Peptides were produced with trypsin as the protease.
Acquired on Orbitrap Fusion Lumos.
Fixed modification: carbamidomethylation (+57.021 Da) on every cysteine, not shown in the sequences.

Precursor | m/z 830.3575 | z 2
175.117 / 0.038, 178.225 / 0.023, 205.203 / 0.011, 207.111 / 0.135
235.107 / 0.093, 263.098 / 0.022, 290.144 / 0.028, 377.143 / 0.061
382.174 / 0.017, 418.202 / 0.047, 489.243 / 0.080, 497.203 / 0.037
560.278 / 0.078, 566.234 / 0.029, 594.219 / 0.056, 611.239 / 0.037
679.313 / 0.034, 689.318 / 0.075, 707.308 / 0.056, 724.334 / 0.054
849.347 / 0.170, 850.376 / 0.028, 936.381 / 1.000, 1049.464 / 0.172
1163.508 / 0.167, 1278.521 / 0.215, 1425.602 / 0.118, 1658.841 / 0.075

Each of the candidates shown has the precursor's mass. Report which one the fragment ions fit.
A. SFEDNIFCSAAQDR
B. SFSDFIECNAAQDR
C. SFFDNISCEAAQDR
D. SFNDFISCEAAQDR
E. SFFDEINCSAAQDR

Candidate C: SFFDNISCEAAQDR.

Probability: 0.99
Fragment annotation:
mz,ion
175.12,y(1)
207.11,a(2)
235.11,b(2)
290.14,y(2)
377.14,internal-FDN
382.17,b(3)
418.20,y(3)
489.24,y(4)
497.20,b(4)
560.28,y(5)
594.22,b(5)-NH3
611.24,b(5)
689.32,y(6)
707.31,b(6)-NH3
724.33,b(6)
849.35,y(7)
936.38,y(8)
1049.46,y(9)
1163.51,y(10)
1278.52,y(11)
1425.60,y(12)